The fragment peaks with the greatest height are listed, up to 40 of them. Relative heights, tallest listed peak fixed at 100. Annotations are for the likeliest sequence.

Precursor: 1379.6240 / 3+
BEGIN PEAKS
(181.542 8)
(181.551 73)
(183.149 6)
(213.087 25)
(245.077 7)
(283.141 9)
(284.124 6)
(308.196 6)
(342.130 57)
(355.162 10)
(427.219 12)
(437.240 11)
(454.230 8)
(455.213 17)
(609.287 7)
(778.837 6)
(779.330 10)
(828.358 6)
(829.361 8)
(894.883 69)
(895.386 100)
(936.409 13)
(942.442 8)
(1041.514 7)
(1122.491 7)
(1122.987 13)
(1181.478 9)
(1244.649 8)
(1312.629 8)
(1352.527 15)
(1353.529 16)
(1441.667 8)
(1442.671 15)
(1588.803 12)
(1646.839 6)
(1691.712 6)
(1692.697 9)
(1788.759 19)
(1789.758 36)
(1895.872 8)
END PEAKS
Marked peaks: 779.330 is y_6; 1181.478 is y_10; 1353.529 is y_12; 1692.697 is y_15; 1789.758 is y_16; 895.386 is y_16(2+); 1122.491 is y_20(2+); 942.442 is b_9; 1041.514 is b_10; 1312.629 is b_13; 1441.667 is b_14; 283.141 is internal-PNA; 342.130 is internal-PDE; 437.240 is internal-EIPP; 1122.987 is y_20(2+)+i
Putative peptide: LGLGIDEDEVAAEEPNAAVPDEIPPLEGDEDASR[+0.9840]MEEVD
Estimated confidence: 35%

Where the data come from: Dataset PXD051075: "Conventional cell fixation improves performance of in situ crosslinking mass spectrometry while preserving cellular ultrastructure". Species in the dataset: Escherichia coli and Homo sapiens. Experimental condition: strain: A549; material: cells; treatment: 4% formaldehyde fixation; dose: 1 mM labeling reagent; time: 30 min labeling; medium: Ham's F-12K with 10% FBS. The protease used was trypsin. Instrument: Orbitrap Eclipse (fragmentation by HCD).